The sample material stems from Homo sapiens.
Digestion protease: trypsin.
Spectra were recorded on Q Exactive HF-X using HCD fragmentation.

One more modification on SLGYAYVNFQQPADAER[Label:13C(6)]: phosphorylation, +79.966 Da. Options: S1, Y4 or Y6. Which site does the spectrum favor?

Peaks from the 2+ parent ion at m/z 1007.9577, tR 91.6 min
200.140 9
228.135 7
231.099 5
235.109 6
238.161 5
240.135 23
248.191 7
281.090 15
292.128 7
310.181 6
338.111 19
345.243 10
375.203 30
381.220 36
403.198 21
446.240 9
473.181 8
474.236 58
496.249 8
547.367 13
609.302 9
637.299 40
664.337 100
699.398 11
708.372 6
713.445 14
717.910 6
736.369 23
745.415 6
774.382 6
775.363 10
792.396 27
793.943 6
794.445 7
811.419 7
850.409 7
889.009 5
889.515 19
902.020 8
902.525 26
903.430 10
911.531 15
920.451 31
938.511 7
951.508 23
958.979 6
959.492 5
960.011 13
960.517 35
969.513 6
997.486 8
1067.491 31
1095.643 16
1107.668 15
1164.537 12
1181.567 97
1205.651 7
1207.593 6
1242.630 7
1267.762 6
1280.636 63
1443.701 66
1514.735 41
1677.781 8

Modified at S1: S[Phospho]LGYAYVNFQQPADAER[Label:13C(6)]. b(2) at 281.090 and b(3) at 338.111 can be explained by S1 but not by Y4. The ions b(3) at 338.111, y(12) at 1443.701 and y(13) at 1514.735 fit S1 and not Y6.

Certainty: near certain, 99%
Identified fragments: 310.181 [y(2)] | 381.220 [y(3)] | 496.249 [y(4)] | 664.337 [y(6)] | 792.396 [y(7)] | 920.451 [y(8)] | 1181.567 [y(10)] | 1280.636 [y(11)] | 1443.701 [y(12)] | 1514.735 [y(13)] | 281.090 [b(2)] | 338.111 [b(3)] | 774.382 [y(7)-18] | 775.363 [y(7)-17] | 903.430 [y(8)-17] | 1164.537 [y(10)-17] | 240.135 [b(3)-98] | 403.198 [b(4)-98] | 474.236 [b(5)-98] | 637.299 [b(6)-98] | 736.369 [b(7)-98] | 850.409 [b(8)-98] | 997.486 [b(9)-98] | 235.109 [int(YA)] | 292.128 [int(GYA)]